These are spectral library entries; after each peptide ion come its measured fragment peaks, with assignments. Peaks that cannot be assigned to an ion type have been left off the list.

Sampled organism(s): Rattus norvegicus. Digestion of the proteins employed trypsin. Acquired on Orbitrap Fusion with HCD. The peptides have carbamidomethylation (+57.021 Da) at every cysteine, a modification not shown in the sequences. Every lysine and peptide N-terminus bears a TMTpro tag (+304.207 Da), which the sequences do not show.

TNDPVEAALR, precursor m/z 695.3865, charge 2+
- 158.092:18 (y1-NH3)
- 175.119:100 (y1)
- 271.176:13 (y2-NH3)
- 305.214:23 (cleaved tag)
- 359.240:65 (y3)
- 397.208:16 (int(PVEA))
- 406.262:13 (b1)
- 617.321:16 (b3-H2O)
- 635.332:56 (b3)
- 755.441:39 (y7)
- 1031.533:25 (b7)
- 1102.571:15 (b8)
P(correct): 0.95

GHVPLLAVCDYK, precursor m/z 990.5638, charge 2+
- 211.144:6 (int(PL))
- 305.214:18 (cleaved tag)
- 324.228:9 (int(PLL))
- 362.236:20 (b1)
- 395.265:7 (int(PLLA))
- 451.320:27 (y1)
- 471.299:27 (a2)
- 499.295:100 (b2)
- 570.368:45 (a3)
- 598.363:74 (b3)
- 614.383:24 (y2)
- 729.410:6 (y3)
- 808.500:11 (b5)
- 889.442:20 (y4)
- 988.512:6 (y5)
- 992.621:10 (b7)
- 1059.546:9 (y6)
- 1172.631:8 (y7)
- 1382.768:31 (y9)
P(correct): 0.99